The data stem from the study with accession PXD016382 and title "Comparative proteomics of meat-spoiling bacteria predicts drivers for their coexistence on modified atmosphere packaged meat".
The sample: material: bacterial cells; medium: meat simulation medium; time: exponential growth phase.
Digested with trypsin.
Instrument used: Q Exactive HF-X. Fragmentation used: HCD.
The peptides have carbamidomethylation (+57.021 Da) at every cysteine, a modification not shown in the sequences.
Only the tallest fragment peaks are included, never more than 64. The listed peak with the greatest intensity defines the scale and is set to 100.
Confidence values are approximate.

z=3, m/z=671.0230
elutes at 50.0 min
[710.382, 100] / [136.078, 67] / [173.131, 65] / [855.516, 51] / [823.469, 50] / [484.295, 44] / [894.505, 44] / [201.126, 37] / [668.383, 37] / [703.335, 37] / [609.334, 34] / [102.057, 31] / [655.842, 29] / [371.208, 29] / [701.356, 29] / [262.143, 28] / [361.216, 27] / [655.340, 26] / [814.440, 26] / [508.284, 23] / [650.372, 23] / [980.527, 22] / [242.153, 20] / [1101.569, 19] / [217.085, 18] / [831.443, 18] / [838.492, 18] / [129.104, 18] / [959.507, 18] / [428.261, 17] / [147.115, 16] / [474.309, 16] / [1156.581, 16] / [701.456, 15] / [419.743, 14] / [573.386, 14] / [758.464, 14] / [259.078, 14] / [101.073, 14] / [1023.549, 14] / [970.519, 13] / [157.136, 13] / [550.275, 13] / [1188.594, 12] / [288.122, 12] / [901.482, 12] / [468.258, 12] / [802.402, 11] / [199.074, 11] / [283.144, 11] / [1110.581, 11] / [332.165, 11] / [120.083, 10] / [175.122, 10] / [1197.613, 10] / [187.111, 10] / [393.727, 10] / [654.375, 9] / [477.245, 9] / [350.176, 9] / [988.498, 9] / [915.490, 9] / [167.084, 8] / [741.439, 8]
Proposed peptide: SLEKNELSSEAITTFVDK
Certainty: 0.99
Calculated monoisotopic mass: 2010.0157 Da | Precursor mass error: +15.6 ppm | Bonds covered: 13 of 17 | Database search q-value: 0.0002 | Taxon: Brochothrix thermosphacta
Peak annotations: Imm-E (102.057) | Imm-F (120.083) | y1-H2O (129.104) | y1 (147.115) | a2 (173.131) | b2 (201.126) | y2 (262.143) | int(SEA) (288.122) | int(TTF-H2O) (332.165) | int(TTF) (350.176) | y3 (361.216) | y4 (508.284) | b10-H2O^2 (550.275) | y5 (609.334) | b6 (701.356) | y6 (710.382) | b7 (814.440) | y7 (823.469) | y8 (894.505) | b8 (901.482) | y9 (1023.549) | y10 (1110.581) | b11 (1188.594) | y11 (1197.613)
Probably co-isolated: LQWLVPESNEK, 2+, precursor 671.86. Ions: b2 (242.153) | y6 (703.335) | y7 (802.402) | y8 (915.490) | y9 (1101.569)